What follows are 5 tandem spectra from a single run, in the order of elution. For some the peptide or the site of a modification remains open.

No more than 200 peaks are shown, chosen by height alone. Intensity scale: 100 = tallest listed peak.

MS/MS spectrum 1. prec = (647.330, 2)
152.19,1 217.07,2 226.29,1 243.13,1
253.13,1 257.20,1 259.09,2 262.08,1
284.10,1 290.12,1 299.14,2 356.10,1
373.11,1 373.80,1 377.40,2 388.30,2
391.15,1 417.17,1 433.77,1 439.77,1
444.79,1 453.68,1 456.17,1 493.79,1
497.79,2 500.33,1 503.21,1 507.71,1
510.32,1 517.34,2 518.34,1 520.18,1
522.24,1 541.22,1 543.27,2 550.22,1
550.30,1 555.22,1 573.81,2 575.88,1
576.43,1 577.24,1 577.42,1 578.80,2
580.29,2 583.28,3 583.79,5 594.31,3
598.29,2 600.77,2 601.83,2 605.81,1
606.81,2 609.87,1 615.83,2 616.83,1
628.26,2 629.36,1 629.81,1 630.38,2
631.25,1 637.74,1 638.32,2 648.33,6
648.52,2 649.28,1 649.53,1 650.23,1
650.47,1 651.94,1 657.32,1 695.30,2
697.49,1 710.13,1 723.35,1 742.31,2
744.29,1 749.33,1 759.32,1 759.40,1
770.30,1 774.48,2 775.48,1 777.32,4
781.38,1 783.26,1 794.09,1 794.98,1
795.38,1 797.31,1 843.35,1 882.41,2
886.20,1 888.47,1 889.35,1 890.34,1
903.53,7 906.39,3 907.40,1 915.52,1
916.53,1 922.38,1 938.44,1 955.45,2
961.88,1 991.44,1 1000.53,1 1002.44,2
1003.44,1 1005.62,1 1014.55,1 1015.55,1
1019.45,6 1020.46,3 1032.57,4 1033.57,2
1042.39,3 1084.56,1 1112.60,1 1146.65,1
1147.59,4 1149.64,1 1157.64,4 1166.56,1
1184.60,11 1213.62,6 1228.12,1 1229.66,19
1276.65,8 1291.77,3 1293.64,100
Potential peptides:
1. M[Oxidation]NEEKEELKK: probable, 90%
Chemical formula: C53H92N14O21S
Explained intensity: 48%
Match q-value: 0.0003
What each peak is: y2-H2O 257.20, b2 262.08, y3 388.30, b7^2 453.68, y4 517.34, y4 iso1 518.34, b4 520.18, y9^2 573.81, y5-NH3 629.36, b5-NH3 631.25, precursor-H2O^2 638.32, a6 749.33, b6-H2O 759.32, y6 774.48, y6 iso1 775.48, b6 777.32, b7-NH3 889.35, y7 903.53, b8-CH4SO 955.45, b8-NH3 1002.44, b8-NH3 iso1 1003.44, y8-H2O 1014.55, y8-NH3 1015.55, b8 1019.45, b8 iso1 1020.46, y8 1032.57, y8 iso1 1033.57, precursor 1293.64

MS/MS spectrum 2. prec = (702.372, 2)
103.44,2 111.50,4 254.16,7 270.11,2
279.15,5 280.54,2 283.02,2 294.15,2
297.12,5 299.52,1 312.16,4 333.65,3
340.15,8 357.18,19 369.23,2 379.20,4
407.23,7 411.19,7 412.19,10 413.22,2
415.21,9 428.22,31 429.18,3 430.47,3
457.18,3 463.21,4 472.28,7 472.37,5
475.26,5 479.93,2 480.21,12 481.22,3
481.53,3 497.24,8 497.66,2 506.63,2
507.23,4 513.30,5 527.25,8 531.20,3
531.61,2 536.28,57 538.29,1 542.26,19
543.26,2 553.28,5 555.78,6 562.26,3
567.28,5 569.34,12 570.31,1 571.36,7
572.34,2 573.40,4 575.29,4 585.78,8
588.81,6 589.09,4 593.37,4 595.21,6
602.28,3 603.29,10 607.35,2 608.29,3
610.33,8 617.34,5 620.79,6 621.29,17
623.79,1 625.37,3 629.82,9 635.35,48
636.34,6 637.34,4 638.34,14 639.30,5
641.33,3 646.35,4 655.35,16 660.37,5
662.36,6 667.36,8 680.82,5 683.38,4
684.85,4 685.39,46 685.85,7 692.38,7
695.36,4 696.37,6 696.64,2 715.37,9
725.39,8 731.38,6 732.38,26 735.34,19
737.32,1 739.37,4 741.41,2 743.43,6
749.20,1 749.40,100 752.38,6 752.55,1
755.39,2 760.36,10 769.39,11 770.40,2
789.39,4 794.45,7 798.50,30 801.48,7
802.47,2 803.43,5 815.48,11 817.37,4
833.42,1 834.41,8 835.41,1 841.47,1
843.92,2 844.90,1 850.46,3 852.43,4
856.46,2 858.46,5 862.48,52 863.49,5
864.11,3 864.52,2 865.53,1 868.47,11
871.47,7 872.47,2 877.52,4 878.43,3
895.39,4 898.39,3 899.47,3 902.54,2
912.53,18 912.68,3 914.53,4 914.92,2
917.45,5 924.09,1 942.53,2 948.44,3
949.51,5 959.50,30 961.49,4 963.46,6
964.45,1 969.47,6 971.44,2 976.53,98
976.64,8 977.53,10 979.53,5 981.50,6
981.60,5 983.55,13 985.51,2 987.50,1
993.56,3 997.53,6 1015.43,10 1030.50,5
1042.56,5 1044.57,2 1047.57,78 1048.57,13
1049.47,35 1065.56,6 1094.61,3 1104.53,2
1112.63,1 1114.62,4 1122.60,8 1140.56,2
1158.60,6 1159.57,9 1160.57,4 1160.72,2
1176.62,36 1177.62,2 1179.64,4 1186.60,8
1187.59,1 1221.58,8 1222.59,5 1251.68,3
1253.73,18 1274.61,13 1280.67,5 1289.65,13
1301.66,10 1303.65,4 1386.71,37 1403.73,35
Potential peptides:
1. LNEANLNVELM[Oxidation]K: secure, 99%
Chemical formula: C59H102N16O21S
Explained intensity: 47%
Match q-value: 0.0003
What each peak is: y2 294.15, b3-NH3 340.15, b3 357.18, y3 407.23, b4-NH3 411.19, int. ANLN 413.22, b4 428.22, int. NEAN 429.18, y4-CH4SO 472.28, y4 536.28, b5 542.26, y10^2 588.81, y5-H2O 617.34, y5 635.35, b6 655.35, y6-H2O 731.38, y6-NH3 732.38, y6 749.40, b7 769.39, b8-H2O 850.46, y7 862.48, y7 iso1 863.49, b8 868.47, y8-CH4SO 912.53, y8-NH3 959.50, y8 976.53, y8 iso1 977.53, b9 997.53, y9 1047.57, y9 iso1 1048.57, y10-H2O 1158.60, y10-NH3 1159.57, y10-NH3 iso1 1160.57, y10 1176.62, y10 iso1 1177.62, precursor 1403.73

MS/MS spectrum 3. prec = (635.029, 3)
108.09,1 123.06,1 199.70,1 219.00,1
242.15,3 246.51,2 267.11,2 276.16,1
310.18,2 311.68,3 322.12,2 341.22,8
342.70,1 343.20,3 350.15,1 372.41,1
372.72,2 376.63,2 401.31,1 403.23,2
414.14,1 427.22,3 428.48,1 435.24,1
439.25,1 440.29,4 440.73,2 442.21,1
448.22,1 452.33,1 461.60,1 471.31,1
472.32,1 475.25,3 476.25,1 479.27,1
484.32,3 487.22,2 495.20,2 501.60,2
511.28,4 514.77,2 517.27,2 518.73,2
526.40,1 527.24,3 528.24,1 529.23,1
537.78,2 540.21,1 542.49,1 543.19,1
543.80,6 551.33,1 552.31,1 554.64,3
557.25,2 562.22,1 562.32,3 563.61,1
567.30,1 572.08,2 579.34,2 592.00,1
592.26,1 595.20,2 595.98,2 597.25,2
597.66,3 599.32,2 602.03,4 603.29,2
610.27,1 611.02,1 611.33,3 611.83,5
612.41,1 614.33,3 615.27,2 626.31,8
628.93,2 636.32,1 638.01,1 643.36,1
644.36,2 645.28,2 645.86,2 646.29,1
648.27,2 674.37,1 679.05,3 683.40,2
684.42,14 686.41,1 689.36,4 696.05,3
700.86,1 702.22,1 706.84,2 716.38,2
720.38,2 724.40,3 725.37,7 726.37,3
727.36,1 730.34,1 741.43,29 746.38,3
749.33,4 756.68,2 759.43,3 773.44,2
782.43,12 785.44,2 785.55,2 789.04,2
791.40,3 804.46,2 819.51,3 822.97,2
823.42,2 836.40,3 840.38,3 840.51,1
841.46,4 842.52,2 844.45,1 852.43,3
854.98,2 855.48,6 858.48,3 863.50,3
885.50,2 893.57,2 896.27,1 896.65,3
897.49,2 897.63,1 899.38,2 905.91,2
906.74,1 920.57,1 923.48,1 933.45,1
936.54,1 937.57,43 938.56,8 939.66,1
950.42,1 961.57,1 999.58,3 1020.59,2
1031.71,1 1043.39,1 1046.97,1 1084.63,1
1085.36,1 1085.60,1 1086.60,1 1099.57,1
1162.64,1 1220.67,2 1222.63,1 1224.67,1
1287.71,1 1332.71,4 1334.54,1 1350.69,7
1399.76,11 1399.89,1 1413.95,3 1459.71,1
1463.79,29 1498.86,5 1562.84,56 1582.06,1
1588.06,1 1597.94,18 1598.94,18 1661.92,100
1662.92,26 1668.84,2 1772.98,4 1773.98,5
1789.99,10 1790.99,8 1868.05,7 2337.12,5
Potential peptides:
1. LQVVLEHM[Oxidation]PVGPDAILR: secure, 99%
Chemical formula: C85H143N23O24S
Explained intensity: 51%
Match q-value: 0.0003
What each peak is: b2 242.15, b3 341.22, b4 440.29, y4 472.32, b8-NH3^2 475.25, int. VLEH 479.27, y15^3 554.64, y11^2 611.33, y6 684.42, b13^2 716.38, y7-NH3 724.40, y7 741.43, y8 840.51, y9 937.57, b9-CH4SO 999.58, y10-CH4SO 1020.59, b10 1162.64, y12 1350.69, y13 1463.79, y14 1562.84, y15 1661.92, y15 iso1 1662.92, y16-NH3 1772.98, y16-NH3 iso1 1773.98, y16 1789.99, y16 iso1 1790.99

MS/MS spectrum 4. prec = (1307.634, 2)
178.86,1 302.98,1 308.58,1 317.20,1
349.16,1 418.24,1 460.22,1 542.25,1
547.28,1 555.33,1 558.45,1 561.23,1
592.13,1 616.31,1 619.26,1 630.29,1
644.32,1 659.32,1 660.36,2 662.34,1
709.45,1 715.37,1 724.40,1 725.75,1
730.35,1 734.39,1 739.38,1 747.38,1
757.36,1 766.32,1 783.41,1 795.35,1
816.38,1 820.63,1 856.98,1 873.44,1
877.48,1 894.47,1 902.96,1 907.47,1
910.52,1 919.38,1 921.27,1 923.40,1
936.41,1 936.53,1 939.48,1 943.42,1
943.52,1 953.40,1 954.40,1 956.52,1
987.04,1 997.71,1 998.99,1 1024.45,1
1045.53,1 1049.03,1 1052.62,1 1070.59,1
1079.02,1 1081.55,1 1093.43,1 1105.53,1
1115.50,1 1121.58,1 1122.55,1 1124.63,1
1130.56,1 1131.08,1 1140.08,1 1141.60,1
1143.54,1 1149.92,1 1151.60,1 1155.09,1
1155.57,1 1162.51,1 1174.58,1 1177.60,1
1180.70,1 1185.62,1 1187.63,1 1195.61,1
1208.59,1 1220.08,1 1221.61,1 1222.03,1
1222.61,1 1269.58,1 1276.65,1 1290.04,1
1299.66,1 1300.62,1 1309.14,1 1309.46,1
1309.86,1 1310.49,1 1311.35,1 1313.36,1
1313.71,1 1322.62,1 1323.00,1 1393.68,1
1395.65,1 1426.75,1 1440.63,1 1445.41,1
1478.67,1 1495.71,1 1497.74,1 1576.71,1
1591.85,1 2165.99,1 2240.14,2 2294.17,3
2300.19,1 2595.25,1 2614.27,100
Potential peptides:
1. GTM[Oxidation]APSFSSAAGQLATPESFIEPSSK: uncertain, 60%
2. something else: uncertain, 40%
What each peak is: y5 547.28, b6 561.23, y6 660.36, b8 795.35, y8 894.47, b10 953.40, b10 iso1 954.40, b11 1024.45, y23^2 1155.09, y24-NH3^2 1220.08, y11 1221.61, y11 iso1 1222.61, b14 1322.62

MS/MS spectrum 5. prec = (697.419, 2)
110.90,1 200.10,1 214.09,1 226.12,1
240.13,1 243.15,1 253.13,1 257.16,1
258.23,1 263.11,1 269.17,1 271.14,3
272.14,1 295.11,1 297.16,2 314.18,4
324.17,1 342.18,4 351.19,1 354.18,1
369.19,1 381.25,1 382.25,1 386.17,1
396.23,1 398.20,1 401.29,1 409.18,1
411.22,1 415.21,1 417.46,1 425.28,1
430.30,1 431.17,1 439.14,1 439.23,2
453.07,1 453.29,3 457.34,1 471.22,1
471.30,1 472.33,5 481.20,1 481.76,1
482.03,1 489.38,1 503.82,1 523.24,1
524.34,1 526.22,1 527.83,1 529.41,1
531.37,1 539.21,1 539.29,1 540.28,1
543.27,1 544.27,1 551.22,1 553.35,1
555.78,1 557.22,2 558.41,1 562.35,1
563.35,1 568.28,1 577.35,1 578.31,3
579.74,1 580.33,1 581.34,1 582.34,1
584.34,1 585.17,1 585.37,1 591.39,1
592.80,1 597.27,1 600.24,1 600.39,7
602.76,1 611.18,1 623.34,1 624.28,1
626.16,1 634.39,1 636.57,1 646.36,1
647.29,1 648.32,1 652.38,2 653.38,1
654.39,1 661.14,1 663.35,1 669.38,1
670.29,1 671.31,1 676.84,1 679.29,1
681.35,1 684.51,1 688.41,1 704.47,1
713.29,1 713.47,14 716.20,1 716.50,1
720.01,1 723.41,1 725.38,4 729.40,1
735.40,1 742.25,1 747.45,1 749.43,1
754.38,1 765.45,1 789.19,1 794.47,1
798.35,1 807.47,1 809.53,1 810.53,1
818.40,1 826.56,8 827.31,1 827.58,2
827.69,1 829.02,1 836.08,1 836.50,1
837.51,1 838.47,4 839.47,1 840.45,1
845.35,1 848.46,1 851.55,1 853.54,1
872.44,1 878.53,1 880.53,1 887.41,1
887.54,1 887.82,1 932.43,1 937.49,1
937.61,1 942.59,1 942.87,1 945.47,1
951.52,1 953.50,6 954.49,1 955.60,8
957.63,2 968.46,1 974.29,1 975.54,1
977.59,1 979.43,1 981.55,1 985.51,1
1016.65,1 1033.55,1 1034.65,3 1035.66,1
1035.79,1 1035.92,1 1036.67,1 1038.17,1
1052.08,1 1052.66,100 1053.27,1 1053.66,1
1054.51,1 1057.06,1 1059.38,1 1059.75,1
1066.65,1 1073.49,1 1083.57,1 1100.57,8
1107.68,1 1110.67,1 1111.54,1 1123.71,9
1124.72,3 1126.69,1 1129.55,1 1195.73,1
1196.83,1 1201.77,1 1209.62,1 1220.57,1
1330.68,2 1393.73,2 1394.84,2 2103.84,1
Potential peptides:
1. AGAAAPELLQALLR: secure, 99%
Chemical formula: C62H108N18O18
Explained intensity: 62%
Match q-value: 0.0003
What each peak is: b3 200.10, a4 243.15, b4-H2O 253.13, b4 271.14, b4 iso1 272.14, a5 314.18, b5-H2O 324.17, b5 342.18, y3 401.29, b6 439.23, y4 472.33, a7 540.28, y10-H2O^2 553.35, y10^2 562.35, b7 568.28, int. PELLQ 581.34, int. PELLQ iso1 582.34, y5 600.39, int. PELLQA 652.38, int. PELLQA iso1 653.38, b8-H2O 663.35, b8 681.35, precursor-H2O^2 688.41, y6 713.47, y7-NH3 809.53, y7-NH3 iso1 810.53, y7 826.56, y8 955.60, b11-H2O 975.54, y9-H2O 1034.65, y9-H2O iso1 1035.66, y9 1052.66, y9 iso1 1053.66, y10 1123.71, y10 iso1 1124.72

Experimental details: This sample is of Mus musculus origin. Proteins resolved by SDS-PAGE (4-12% Bis-Tris), SYPRO Ruby stained; each lane reduced, alkylated and in-gel trypsin digested; peptides analysed by LC-MS/MS on a timsTOF Pro. Sample conditions: extract: SDS-PAGE lane, in-gel tryptic digest. Protein cleavage by trypsin. Instrument for these spectra: timsTOF Pro.